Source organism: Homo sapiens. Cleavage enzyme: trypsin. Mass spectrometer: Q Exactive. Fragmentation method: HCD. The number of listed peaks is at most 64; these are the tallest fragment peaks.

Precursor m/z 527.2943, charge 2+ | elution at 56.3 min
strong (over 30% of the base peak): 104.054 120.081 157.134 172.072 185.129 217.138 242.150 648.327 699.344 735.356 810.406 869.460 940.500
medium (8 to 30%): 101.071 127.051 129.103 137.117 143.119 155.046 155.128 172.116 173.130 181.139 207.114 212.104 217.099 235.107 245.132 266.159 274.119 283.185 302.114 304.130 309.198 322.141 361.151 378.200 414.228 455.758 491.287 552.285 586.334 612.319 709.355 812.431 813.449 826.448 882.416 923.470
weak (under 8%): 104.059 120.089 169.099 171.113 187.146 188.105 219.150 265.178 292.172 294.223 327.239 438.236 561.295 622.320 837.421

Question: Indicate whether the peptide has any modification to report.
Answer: Yes, record a heavy SILAC label on R9.

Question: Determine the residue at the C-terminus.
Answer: The residue is arginine (R).

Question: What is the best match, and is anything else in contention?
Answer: LAGLFNEQR(+6), 99%

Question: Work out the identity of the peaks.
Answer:
y1	181.139
y2	309.198
y3	438.236
y4	552.285
y6	812.431
y7	869.460
y8	940.500
b2	185.129
b3	242.150
y2-NH3	292.172
y8-NH3	923.470
a2	157.134
imm Q	101.071
imm F	120.081